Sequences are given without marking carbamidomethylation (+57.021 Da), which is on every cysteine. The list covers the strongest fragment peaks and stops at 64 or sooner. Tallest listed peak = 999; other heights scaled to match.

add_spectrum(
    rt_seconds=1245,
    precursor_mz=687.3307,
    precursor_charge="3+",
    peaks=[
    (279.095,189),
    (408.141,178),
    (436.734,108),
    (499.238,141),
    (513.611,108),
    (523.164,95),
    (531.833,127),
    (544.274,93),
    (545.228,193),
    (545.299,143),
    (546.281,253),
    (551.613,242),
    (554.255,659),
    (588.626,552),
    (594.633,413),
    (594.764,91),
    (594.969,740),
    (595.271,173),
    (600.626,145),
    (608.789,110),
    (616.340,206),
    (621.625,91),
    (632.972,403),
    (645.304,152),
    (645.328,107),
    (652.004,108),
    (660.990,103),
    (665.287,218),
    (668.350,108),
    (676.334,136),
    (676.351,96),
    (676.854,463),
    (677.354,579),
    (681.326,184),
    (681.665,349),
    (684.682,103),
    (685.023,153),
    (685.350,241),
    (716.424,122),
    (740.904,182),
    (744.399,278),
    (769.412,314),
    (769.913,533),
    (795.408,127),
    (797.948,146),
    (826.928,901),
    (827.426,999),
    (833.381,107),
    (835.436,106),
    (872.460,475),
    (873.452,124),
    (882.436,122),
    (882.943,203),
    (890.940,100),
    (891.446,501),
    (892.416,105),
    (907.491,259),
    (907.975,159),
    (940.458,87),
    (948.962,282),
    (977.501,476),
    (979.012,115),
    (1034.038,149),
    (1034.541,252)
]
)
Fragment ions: b2 (279.095) | b3 (408.141) | y7²⁺ (436.734) | b4 (523.164) | b9²⁺ (545.228) | y4 (545.299) | y9-NH3²⁺ (546.281) | y15³⁺ (594.633) | b10²⁺ (594.764) | y15³⁺ iso1 (594.969) | y5 (616.340) | y16³⁺ (632.972) | y11-NH3²⁺ (668.350) | y11²⁺ (676.854) | y11²⁺ iso1 (677.354) | precursor-H2O³⁺ (681.326) | precursor-NH3³⁺ (681.665) | y12²⁺ (740.904) | y6 (744.399) | y13²⁺ (769.412) | y13²⁺ iso1 (769.913) | y14²⁺ (826.928) | y14²⁺ iso1 (827.426) | y7 (872.460) | y15-H2O²⁺ (882.436) | y15-NH3²⁺ (882.943) | y15²⁺ (891.446) | y16-NH3²⁺ (940.458) | y16²⁺ (948.962)
Likeliest peptide: YDEN[+0.9840]GKPFHVQQAEQIR, 99%
Chemical formula: C90H134N26O30
Monoisotopic mass: 2058.9759 Da
Precursor error: -2.7 ppm
Explained intensity: 61%

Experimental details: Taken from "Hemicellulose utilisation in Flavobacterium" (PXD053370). Sample species: Flavobacterium sp. F52. The sample: strain: DSM2064 (UW101); material: whole cells; medium: minimal A medium with glucose. Protease used: trypsin. Tandem mass spectra were obtained on Orbitrap Fusion.